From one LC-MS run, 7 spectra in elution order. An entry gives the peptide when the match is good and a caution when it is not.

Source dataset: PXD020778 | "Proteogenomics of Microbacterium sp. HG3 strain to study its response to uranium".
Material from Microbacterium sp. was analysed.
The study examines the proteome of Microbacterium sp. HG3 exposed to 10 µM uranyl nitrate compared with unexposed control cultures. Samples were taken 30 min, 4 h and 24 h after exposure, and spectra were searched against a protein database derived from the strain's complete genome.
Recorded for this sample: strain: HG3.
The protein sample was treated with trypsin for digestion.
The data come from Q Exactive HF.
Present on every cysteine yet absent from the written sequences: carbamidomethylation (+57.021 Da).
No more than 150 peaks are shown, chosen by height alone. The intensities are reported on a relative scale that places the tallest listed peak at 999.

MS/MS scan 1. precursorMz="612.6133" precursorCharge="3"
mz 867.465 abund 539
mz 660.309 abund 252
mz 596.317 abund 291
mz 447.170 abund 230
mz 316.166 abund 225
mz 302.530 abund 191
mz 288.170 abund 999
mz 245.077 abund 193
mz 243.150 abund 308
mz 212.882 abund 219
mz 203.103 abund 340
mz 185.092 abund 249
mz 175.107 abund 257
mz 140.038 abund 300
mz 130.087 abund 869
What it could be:
- TTEDIFTGSSHPM(+15.99)PSGR	toss-up
Peak identities: 175.107 a2 | 185.092 b2-18 | 203.103 b2 | 447.170 b4 | 596.317 y6-64 | 660.309 y6

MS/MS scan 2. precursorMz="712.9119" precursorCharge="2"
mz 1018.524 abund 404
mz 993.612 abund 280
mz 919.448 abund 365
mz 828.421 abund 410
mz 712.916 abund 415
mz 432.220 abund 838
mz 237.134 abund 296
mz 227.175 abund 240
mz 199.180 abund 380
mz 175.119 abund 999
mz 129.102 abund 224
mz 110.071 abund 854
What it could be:
- IILTRPAVEAGER	very likely
Formula: C62H109N19O19
Precursor mass error: -3.8 ppm
Order taken from the database: L3-R5, P6-E9, A10-E12
Peak identities: 175.119 y1 | 199.180 a2 | 227.175 b2 | 432.220 y4 | 712.916 precursor^2 | 828.421 y8 | 993.612 b9

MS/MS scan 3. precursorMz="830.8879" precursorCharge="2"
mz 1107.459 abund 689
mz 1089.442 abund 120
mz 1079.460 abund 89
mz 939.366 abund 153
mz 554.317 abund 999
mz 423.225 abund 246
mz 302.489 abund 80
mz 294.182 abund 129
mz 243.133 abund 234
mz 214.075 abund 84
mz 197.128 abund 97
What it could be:
- HPEESETEPAPPVEL	toss-up
Peak identities: 197.128 PV internal | 243.133 y2-18 | 294.182 PPV internal | 423.225 PPVE internal | 554.317 y5 | 939.366 b8 | 1079.460 a10 | 1089.442 b10-18 | 1107.459 b10

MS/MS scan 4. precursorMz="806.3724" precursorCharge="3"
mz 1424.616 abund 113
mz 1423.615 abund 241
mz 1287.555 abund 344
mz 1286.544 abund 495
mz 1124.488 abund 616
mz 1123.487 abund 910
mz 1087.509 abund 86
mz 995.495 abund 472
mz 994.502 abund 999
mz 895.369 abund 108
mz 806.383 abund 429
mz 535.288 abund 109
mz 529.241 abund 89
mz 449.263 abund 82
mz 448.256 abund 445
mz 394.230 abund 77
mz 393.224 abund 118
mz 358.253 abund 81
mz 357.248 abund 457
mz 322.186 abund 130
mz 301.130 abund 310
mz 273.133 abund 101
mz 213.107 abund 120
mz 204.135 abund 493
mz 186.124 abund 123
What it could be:
- RAGAESCYIDYHPSFGASPFGK	very likely
Formula: C108H153N29O33S
Precursor mass error: +2.0 ppm
Order taken from the database: R1-Y8, I9-D10, P13-A17, P19-F20, G21-K22
Peak identities: 186.124 y2-18 | 204.135 y2 | 273.133 YH-28 internal | 301.130 YH internal | 448.256 y4 | 449.263 y4 isotope | 529.241 IDYH internal | 535.288 y5 | 895.369 b8 | 994.502 y10 | 1123.487 b10 | 1124.488 b10 isotope | 1286.544 b11 | 1287.555 b11 isotope | 1423.615 b12 | 1424.616 b12 isotope

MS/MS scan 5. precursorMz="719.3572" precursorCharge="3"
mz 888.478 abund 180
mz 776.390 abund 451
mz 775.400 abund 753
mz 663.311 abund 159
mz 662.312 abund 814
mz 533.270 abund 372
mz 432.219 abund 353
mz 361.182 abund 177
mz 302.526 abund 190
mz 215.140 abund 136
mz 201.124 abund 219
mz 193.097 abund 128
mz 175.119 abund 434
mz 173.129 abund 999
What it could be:
- SIGYENAGTVEFLLETAGER	very likely
Formula: C94H146N24O34
Precursor mass error: +3.0 ppm
Order taken from the database: S1-I2, G3-F12, G18-E19
Peak identities: 173.129 a2 | 175.119 y1 | 201.124 b2 | 361.182 y3 | 432.219 y4 | 533.270 y5 | 662.312 y6 | 663.311 y6 isotope | 775.400 y7 | 888.478 y8

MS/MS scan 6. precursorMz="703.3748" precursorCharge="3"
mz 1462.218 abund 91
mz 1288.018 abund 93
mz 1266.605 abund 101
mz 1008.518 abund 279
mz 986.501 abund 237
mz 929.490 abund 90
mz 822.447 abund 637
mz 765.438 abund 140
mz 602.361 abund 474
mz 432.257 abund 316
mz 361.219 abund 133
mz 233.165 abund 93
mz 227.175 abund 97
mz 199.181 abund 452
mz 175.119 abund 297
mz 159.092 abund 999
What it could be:
- ILSAATTALEEWGYGLASVR	very likely
Formula: C95H150N24O30
Precursor mass error: +3.6 ppm
Order taken from the database: S3-L9, G13-Y14, G15-L16, S18-V19
Peak identities: 159.092 Imm-W | 175.119 y1 | 199.181 a2 | 227.175 b2 | 361.219 y3 | 432.257 y4 | 602.361 y6 | 822.447 y8 | 1008.518 y9 | 1266.605 y11

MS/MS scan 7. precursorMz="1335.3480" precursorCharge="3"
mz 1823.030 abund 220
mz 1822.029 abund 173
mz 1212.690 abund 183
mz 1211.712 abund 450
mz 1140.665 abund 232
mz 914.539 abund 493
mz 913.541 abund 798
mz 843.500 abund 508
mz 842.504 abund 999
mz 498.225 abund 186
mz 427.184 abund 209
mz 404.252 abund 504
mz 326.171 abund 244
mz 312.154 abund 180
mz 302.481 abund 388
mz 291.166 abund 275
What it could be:
- GFPAYLADDLDGTESIGFIAEPDVDAIANLAPDLIIGSK	toss-up
Peak identities: 291.166 y3 | 326.171 PDL internal | 404.252 y4 | 427.184 PDVD internal | 498.225 PDVDA internal | 842.504 y8 | 843.500 y8 isotope | 913.541 y9 | 914.539 y9 isotope | 1140.665 y11 | 1211.712 y12 | 1822.029 y18 | 1823.030 y18 isotope